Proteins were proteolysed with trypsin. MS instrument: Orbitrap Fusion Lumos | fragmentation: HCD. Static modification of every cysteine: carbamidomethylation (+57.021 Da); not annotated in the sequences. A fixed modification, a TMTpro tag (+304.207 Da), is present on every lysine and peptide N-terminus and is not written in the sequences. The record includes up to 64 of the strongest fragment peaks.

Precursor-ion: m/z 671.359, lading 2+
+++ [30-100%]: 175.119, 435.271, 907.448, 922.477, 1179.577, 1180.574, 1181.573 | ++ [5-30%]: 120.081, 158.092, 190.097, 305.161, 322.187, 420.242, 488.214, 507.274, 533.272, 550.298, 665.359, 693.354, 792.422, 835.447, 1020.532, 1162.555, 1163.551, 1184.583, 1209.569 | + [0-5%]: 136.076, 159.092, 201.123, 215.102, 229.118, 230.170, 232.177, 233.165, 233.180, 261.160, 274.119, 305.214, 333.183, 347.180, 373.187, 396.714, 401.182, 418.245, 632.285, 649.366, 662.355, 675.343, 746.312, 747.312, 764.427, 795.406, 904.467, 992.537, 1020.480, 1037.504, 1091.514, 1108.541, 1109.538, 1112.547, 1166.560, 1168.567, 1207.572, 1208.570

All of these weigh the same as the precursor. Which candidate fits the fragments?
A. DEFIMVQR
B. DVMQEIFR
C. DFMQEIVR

DVMQEIFR, choice B. Match counts for b and y ions: 3 for A, 7 for B and 3 for C.

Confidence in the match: highly likely
Peak identities: 175.119 y1; 322.187 y2; 435.271 y3; 922.477 y7; 420.242 b1; 907.448 b5; 1020.532 b6; 158.092 y1-NH3; 305.161 y2-NH3; 418.245 y3-NH3; 675.343 y5-NH3; 904.467 y7-H2O; 992.537 a6; 662.355 p-H2O^2; 233.165 internal IF-CO; 261.160 internal IF; 488.214 internal VMQE; 120.081 imm F; 305.214 intact tag